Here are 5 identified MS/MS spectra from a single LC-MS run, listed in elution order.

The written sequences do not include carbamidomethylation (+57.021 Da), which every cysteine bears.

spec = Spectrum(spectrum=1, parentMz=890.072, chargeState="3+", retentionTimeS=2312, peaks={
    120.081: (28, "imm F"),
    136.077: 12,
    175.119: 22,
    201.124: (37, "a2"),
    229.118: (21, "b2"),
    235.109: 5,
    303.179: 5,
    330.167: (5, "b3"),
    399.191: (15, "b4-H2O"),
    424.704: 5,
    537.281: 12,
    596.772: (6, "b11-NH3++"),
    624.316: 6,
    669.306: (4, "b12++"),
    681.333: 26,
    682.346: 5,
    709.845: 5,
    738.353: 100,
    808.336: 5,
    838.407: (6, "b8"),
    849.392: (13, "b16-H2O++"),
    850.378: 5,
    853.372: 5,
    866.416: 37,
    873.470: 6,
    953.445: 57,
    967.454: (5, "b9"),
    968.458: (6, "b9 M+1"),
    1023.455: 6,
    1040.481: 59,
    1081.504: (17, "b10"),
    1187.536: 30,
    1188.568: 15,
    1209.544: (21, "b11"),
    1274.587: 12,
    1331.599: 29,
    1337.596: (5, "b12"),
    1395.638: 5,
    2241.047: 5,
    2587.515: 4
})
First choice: DLTSLGHNENQQGSFSSQGGSSFSVP as its M+1 isotope
Confidence: fairly high

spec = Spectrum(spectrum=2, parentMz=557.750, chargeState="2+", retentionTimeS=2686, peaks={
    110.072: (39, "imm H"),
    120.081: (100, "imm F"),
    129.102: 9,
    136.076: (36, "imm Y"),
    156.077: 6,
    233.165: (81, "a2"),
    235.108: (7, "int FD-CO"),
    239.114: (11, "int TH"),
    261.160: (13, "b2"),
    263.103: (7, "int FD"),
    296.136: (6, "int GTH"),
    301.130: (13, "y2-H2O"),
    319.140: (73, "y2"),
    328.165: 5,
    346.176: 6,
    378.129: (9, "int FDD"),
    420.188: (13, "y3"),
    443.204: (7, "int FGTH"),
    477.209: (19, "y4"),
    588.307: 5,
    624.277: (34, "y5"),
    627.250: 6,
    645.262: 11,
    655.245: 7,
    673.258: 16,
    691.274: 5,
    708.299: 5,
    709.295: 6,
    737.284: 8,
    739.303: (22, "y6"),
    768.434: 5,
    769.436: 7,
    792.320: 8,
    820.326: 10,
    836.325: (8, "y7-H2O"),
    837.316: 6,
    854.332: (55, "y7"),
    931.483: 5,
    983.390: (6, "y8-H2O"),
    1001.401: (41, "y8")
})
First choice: IFDDFGTHY
Confidence: fairly high

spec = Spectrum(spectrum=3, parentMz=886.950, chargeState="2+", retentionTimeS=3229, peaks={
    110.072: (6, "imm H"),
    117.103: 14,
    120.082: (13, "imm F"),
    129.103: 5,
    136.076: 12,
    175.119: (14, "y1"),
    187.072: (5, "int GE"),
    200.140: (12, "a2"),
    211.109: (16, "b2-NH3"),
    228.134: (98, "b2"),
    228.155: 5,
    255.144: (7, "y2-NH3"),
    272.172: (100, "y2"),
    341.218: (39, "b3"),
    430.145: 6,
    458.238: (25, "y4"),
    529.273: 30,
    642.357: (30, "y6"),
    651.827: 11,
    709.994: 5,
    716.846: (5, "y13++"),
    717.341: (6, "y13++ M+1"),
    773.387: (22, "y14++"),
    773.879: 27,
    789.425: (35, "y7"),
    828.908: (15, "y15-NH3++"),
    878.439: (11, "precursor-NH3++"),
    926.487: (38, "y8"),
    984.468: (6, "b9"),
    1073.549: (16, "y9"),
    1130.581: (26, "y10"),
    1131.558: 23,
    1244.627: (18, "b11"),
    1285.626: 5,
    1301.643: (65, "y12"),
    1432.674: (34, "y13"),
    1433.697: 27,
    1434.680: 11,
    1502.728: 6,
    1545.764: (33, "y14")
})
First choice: VQLMGNGFHFLAGEPR
Confidence: high

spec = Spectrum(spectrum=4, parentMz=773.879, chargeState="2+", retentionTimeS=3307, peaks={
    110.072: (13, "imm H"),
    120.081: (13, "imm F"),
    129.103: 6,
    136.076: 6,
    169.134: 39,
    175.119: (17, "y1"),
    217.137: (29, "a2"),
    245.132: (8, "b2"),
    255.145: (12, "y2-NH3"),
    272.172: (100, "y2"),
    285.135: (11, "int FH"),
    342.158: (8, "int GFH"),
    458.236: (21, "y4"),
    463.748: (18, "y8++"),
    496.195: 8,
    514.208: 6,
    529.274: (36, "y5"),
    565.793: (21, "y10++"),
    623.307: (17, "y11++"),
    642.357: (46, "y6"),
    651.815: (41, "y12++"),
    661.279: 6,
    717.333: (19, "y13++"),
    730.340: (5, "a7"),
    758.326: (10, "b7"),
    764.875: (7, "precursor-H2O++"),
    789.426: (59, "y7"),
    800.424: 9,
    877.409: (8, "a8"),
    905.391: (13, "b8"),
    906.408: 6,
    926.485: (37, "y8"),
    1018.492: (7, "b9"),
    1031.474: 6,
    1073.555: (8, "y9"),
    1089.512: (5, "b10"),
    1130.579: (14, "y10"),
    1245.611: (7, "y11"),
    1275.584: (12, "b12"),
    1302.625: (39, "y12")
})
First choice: LMGN(deam)GFHFLAGEPR
Confidence: high

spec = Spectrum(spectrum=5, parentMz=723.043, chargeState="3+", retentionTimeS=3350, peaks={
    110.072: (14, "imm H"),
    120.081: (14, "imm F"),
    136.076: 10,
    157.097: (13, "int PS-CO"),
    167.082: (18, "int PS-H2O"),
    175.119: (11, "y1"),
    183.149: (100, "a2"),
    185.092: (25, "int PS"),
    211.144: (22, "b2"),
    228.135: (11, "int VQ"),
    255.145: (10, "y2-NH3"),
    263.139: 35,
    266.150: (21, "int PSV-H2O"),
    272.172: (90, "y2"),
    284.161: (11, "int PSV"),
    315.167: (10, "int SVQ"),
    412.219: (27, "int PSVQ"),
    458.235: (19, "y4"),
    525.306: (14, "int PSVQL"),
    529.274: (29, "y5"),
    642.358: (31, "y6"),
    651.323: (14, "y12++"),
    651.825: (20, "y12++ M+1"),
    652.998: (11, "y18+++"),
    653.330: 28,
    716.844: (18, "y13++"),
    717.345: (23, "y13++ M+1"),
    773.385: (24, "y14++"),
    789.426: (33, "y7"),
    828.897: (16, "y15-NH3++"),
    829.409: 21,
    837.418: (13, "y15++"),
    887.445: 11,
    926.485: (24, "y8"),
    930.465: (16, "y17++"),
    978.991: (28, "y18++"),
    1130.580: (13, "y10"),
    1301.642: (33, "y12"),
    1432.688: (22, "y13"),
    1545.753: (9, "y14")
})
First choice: PIPSVQLMGNGFHFLAGEPR
Confidence: high

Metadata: Organism of origin: Homo sapiens. Fragmentation | HCD.